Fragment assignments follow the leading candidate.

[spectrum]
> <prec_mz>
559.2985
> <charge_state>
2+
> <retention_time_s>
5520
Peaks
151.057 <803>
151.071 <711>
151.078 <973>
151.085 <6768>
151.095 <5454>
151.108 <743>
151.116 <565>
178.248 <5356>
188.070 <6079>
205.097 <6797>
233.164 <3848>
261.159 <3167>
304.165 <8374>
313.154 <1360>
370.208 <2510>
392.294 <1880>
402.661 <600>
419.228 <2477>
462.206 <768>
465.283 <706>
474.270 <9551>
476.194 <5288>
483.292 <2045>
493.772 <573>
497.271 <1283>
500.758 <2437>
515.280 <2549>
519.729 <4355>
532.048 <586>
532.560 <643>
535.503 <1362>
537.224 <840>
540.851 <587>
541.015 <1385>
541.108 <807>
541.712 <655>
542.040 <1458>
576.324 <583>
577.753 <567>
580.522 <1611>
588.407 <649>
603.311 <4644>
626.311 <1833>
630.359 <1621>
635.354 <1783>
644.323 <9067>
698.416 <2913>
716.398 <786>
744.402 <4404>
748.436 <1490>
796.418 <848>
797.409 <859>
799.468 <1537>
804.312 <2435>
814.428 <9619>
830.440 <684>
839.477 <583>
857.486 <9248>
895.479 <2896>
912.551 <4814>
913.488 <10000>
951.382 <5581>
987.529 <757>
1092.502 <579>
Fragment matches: y1 205.10 | y2 304.17 | y4 474.27 | b5-H2O 497.27 | b5 515.28 | y5 603.31 | b6-H2O 626.31 | b6 644.32 | y6 716.40 | b8-H2O 796.42 | b8-NH3 797.41 | b8 814.43 | y7 830.44 | b9-H2O 895.48 | b9 913.49
Interpretation: TSVNLEGIVW
Estimated probability: 0.99
Calculated mass: 1116.5815 Da
Precursor error: +0.8 ppm
Cleavages seen: 6 of 9
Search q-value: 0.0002
Order taken from the database: T1-V3, G7-I8
Further peaks fit a co-eluting peptide: FLINFIHTL (2+), giving b2 261.16 | y3 370.21 | y4 483.29 | y5 630.36 | b5 635.35 | y6 744.40 | b6 748.44 | y7 857.49

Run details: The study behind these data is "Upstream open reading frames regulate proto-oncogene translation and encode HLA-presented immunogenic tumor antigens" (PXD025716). Species of origin: Homo sapiens. The sample: material: CD34-enriched hematopoietic progenitor cells from mobilized blood; clinical group: benign (no hematological malignancy); extract: HLA class I peptides (W6/32 immunoaffinity); method: nano-LC-MS/MS, Orbitrap Fusion Lumos, CID, positive. The peptides were not produced by a protease digestion step. Fragmentation: CID.